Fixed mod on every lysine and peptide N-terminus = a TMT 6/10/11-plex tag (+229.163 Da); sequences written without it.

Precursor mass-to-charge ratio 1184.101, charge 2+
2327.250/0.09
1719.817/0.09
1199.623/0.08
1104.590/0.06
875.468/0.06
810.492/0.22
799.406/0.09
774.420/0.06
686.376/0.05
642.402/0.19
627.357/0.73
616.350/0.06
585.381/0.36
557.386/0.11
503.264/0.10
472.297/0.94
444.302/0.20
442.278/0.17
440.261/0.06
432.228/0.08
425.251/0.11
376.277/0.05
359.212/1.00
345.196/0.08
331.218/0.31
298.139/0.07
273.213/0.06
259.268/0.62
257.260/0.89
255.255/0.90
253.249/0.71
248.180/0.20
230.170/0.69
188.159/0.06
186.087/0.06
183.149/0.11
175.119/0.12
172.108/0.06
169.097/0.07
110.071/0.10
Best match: ELIGPAMYFGLM[+15.9949]GDGQPIGR (likely); ELIGPAM[+15.9949]YFGLMGDGQPIGR (unlikely)
What each peak is, taking the likeliest candidate: 175.119 = y1, 442.278 = y4, 627.357 = y6, 799.406 = y8, 359.212 = b1, 472.297 = b2, 585.381 = b3, 642.402 = b4, 810.492 = b6, 1104.590 = b8, 425.251 = y4-NH3, 1199.623 = y12-CH4SO, 331.218 = a1, 444.302 = a2, 557.386 = a3, 169.097 = int PA, 186.087 = int GQ, 230.170 = cleaved tag

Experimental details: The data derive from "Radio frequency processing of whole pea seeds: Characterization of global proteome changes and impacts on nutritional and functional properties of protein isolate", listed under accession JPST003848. Biological source: Lathyrus oleraceus subsp. oleraceus. Sample conditions: material: seed protein isolate. The protease here was trypsin. Recorded on Q Exactive.